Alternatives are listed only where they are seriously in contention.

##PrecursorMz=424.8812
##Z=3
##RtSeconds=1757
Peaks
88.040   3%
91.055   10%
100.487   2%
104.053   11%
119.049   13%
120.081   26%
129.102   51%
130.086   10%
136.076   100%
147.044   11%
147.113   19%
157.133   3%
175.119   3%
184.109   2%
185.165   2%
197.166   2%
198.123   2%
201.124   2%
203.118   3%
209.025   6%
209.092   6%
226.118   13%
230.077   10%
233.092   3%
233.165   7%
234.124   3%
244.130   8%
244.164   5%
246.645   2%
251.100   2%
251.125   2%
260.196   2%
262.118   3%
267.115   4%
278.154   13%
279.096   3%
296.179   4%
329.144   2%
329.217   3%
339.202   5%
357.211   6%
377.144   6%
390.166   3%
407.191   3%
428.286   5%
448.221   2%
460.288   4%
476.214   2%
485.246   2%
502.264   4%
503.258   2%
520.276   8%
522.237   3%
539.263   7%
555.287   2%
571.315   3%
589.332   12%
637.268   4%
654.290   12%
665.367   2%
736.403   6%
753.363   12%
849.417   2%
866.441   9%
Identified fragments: y1 +K (147.113), y2 +M (278.154), y4 +NF (539.263), y5 +D (654.290), y6 +V (753.363), y7 +L (866.441), y9(2+) +DK (555.287), b2 +YD (279.096), b3 +K (407.191), b4 +L (520.276), y1-H2O (129.102), y1-NH3 (130.086), y4-NH3 (522.237), y5-NH3 (637.268), y7-NH3 (849.417), b3-NH3 (390.166), b4-H2O (502.264), a2 (251.100), internal-DN (230.077), internal-NF-CO (234.124), internal-DK (244.130), internal-NF (262.118), internal-VDN (329.144), internal-DKL (357.211), internal-DNF (377.144), internal-VDNF (476.214), immonium D (88.040), immonium M (104.053), immonium F (120.081), immonium Y (136.076)
Ranking:
1. YDKLVDNFMK | high
Modified residues: none
Calculated mass: 1271.6220 Da
Explained intensity: 70%
Backbone bonds with an ion: 8 of 9
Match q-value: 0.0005

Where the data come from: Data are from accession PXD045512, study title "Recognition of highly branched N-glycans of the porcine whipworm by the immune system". Source organism: Trichuris suis. Digestion of the proteins employed trypsin. The experiment used Q Exactive as its mass spectrometer.